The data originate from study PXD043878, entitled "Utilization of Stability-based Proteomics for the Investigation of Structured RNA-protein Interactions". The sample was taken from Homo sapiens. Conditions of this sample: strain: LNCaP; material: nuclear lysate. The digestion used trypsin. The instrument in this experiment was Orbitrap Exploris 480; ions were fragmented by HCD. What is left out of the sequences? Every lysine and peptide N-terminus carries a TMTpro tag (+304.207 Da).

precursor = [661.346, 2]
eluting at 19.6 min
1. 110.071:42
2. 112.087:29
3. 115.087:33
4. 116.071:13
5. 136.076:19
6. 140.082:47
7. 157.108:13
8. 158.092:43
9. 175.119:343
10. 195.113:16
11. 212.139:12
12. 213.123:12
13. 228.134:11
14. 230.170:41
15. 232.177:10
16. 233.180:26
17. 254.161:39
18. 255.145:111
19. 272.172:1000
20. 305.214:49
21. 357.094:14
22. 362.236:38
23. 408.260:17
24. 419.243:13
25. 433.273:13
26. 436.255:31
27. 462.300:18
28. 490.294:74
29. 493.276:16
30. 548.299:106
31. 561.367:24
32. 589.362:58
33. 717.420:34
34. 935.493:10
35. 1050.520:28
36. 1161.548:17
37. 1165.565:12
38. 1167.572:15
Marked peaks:
m/z 175.12: y1
m/z 272.17: y2
m/z 362.24: b1
m/z 490.29: b2
m/z 589.36: b3
m/z 717.42: b4
m/z 935.49: b6
m/z 1050.52: b7
m/z 157.11: y1-H2O
m/z 158.09: y1-NH3
m/z 254.16: y2-H2O
m/z 255.15: y2-NH3
m/z 462.30: a2
m/z 561.37: a3
m/z 228.13: internal QV
m/z 112.09: imm(R-NH3)
m/z 305.21: tag ion
Call: GQVQMSDPR (prob. 99%)
Modifications: only the fixed ones
Chemical formula: C48[13C]7H93N15[15N]2O18S
Calculated mass: 1320.6781 Da
Share of listed intensity explained: 79%
Backbone bonds with an ion: 7 of 8
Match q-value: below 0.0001
From protein: Cleavage stimulation factor subunit 2 tau variant (CSTF2T, Q9H0L4)
Protein's organism: Homo sapiens
Residues whose order the peaks leave open: M5-S6